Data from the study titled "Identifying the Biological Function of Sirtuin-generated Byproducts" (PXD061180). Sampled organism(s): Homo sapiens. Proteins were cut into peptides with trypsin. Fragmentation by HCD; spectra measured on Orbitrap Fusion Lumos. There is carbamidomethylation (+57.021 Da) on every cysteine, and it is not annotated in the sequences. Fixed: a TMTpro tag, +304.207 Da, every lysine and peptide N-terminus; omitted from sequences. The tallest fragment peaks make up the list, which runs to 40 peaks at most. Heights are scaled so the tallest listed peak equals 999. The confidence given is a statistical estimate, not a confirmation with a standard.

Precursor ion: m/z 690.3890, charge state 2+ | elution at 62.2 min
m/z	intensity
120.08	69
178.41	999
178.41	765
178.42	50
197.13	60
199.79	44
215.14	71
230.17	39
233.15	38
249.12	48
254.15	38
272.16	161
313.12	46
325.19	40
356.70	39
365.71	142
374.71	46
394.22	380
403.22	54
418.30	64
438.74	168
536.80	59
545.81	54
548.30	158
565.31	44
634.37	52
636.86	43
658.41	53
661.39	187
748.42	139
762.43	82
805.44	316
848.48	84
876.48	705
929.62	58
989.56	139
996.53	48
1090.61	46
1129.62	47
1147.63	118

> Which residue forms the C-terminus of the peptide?
Threonine, i.e. T.

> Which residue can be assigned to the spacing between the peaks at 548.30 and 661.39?
The two peaks differ by 113.09; this matches leucine or isoleucine (L/I), residue mass 113.08.

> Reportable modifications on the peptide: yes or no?
No, nothing to report.

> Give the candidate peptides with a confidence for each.
NELSGALTGLT (prob. 99%)

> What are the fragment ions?
y2-H2O (215.14), y2 (233.15), y3-H2O (272.16), b2 (548.30), b3 (661.39), b4 (748.42), b5 (805.44), a6 (848.48), b6 (876.48), b7 (989.56), b8 (1090.61), b9-H2O (1129.62), b9 (1147.63)

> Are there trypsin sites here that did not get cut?
Count: 0.

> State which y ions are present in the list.
y2.

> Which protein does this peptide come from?
Threonine--tRNA ligase 1, cytoplasmic (TARS1, P26639), residues 443 to 453.